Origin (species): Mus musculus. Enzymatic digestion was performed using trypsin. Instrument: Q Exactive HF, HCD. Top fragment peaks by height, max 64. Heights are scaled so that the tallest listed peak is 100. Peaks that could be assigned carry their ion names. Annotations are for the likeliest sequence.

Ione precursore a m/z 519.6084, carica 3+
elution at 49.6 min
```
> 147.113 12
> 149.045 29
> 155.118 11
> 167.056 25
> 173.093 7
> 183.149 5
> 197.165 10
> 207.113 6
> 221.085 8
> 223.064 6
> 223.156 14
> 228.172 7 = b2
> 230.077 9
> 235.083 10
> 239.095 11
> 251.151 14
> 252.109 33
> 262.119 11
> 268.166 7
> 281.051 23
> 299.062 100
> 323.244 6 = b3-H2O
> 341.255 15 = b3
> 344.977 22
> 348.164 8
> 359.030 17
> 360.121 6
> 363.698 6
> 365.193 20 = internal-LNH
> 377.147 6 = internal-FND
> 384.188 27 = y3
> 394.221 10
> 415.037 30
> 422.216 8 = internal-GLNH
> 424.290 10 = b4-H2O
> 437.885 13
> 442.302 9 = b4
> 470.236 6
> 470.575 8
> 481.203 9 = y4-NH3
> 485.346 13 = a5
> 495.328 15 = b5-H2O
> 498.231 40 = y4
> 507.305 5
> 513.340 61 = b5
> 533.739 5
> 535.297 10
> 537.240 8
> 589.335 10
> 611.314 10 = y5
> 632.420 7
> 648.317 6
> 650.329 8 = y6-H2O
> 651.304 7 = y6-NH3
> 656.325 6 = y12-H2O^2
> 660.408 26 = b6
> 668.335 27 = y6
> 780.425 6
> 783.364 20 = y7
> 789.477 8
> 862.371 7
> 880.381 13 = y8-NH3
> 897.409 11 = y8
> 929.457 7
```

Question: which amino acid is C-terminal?
The residue is aspartate (D).

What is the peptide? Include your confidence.
KVITAFNDGLNHLD
Probability correct: 0.99

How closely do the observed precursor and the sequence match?
Taking 519.6071 as the calculated m/z, the error equals +2.5 ppm.

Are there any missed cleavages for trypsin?
Number missed: 1, directly after K1.